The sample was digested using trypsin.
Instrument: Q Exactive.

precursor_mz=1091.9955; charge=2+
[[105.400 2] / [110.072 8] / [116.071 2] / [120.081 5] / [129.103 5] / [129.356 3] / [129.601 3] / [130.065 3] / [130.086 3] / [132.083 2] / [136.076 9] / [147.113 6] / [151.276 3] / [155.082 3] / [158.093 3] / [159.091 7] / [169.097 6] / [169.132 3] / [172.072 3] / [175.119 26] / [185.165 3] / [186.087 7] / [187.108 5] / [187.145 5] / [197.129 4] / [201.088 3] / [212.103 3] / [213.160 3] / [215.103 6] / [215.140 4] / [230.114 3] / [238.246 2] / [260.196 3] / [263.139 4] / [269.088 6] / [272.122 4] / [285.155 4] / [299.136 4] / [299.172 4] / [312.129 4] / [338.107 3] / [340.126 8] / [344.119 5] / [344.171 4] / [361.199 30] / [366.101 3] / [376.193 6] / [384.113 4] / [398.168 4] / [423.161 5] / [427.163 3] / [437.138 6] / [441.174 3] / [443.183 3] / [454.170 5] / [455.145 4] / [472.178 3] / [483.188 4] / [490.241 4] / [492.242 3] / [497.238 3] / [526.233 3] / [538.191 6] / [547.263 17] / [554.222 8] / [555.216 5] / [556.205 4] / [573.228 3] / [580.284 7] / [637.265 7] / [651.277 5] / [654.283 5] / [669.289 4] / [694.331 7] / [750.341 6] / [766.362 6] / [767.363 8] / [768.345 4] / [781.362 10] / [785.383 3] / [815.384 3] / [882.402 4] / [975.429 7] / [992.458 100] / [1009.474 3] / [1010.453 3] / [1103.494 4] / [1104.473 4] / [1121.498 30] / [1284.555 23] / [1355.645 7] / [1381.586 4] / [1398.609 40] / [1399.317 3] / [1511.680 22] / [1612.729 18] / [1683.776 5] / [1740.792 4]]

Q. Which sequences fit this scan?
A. VDGNGGATLNYEPNSFGEWR [99%]

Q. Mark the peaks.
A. 175.119 (y1 +R) | 361.199 (y2 +W) | 490.241 (y3 +E) | 547.263 (y4 +G) | 694.331 (y5 +F) | 781.362 (y6 +S) | 992.458 (y8 +PN) | 1121.498 (y9 +E) | 1284.555 (y10 +Y) | 1398.609 (y11 +N) | 1511.680 (y12 +L) | 1612.729 (y13 +T) | 1683.776 (y14 +A) | 1740.792 (y15 +G) | 215.103 (b2 +VD) | 272.122 (b3 +G) | 443.183 (b5 +NG) | 785.383 (b9) | 158.093 (y1-NH3) | 344.171 (y2-NH3) | 975.429 (y8-NH3) | 1103.494 (y9-H2O) | 1104.473 (y9-NH3) | 1381.586 (y11-NH3) | 483.188 (b6-NH3) | 554.222 (b7-NH3) | 654.283 (b8-H2O) | 767.363 (b9-H2O) | 768.345 (b9-NH3) | 882.402 (b10-NH3) | 187.108 (a2) | 172.072 (GN internal) | 186.087 (GGA internal) | 187.145 (TL-CO internal) | 197.129 (TL-H2O internal) | 212.103 (PN internal) | 215.140 (TL internal) | 230.114 (GAT internal) | 299.136 (PNS internal) | 344.119 (DGNG internal) | 492.242 (TLNY internal) | 120.081 (imm. F) | 136.076 (imm. Y) | 159.091 (imm. W)